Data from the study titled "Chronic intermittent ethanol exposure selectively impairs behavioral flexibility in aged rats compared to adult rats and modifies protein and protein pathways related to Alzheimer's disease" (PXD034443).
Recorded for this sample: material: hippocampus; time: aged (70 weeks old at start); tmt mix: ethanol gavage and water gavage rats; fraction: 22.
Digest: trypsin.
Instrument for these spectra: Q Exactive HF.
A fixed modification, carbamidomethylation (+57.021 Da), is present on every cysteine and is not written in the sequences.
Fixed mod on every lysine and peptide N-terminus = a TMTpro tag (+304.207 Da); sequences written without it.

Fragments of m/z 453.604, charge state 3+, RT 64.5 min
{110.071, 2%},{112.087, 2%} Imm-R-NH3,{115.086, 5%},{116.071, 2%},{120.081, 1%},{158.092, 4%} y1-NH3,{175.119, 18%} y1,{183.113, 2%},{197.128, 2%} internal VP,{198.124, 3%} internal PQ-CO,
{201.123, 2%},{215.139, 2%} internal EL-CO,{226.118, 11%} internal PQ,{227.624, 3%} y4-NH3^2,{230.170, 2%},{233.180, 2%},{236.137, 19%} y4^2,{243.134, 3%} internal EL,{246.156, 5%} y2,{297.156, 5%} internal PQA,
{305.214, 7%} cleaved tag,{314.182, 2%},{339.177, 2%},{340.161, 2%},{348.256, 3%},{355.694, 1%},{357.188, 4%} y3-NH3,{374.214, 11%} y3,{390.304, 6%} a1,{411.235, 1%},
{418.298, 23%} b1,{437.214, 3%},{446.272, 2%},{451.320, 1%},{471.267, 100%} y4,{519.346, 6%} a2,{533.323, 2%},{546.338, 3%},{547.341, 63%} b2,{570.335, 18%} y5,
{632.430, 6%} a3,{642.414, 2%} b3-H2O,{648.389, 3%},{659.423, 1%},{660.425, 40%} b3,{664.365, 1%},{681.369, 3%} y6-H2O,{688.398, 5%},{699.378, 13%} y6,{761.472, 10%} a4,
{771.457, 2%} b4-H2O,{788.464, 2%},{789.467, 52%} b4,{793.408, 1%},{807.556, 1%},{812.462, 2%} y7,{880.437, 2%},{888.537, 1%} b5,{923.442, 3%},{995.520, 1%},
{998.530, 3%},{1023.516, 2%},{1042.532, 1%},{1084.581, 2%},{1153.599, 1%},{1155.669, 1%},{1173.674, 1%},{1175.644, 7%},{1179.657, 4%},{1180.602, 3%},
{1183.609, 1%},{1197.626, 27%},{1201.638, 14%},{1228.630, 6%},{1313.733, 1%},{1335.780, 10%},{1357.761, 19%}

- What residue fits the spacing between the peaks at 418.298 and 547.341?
  The gap equals 129.043 and corresponds to glutamate (E), which has a residue mass of 129.043.

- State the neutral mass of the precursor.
  Computed: 1357.790 Da. Method: (m/z − 1.00728) × 3.

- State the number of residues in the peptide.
  9 residues in total.

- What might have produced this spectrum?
  LELEVPQAR
Reliability: secure, 99%
Also possible: none

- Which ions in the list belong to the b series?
  b1, b2, b3, b4 and b5.